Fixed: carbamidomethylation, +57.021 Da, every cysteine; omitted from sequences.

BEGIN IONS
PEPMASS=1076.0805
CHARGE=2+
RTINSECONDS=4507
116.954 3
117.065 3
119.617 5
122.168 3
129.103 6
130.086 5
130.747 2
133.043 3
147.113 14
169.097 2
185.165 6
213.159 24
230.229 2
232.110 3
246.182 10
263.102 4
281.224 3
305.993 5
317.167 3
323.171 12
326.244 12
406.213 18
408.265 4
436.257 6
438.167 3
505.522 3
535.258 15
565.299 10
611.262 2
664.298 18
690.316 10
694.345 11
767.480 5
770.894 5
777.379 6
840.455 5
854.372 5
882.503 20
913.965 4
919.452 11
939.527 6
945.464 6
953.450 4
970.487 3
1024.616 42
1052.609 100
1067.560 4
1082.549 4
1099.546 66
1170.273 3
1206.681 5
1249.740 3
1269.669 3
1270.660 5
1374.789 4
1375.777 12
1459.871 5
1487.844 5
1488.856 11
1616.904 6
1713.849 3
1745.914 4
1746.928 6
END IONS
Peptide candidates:
* VLIIGDRDGIPGPAIEECVK (confidence 99%)
PTMs: only the fixed ones
Chemical formula: C94H159N25O30S
Mass error: +2.7 ppm
Share of listed intensity explained: 75%
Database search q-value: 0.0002
Source protein: Glycine reductase complex selenoprotein A (Selenocysteine) (grdA, Q185M6)
Residues: 9-28
Organism: Clostridioides difficile
Residues the ladder does not order: V1-L2, I4-D6, P11-G12, P13-A14
Fragment ions:
mz,ion
129.103,y(1)-H2O
130.086,y(1)-NH3
133.043,imm C(cam)
147.113,y(1)
169.097,internal PA
185.165,a(2)
213.159,b(2)
246.182,y(2)
323.171,internal PGPA
326.244,b(3)
406.213,y(3)
436.257,internal PGPAI
535.258,y(4)
565.299,internal PGPAIE
664.298,y(5)
767.480,b(7)
770.894,y(14)(2+)
777.379,y(6)
882.503,b(8)
939.527,b(9)
945.464,y(8)
1024.616,a(10)
1052.609,b(10)
1067.560,p-NH3(2+)
1099.546,y(10)
1206.681,b(12)
1269.669,y(12)
1374.789,b(14)
1459.871,a(15)
1487.844,b(15)
1616.904,b(16)

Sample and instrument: Taxonomy: Clostridioides difficile 630. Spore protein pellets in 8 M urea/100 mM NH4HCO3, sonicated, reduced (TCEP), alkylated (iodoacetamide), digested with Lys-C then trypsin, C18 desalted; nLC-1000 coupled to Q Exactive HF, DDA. Sample conditions: strain: 630; material: spores; extract: total spore proteins, urea 8 M. The protease used was trypsin. Fragmentation: HCD; instrument: Q Exactive HF.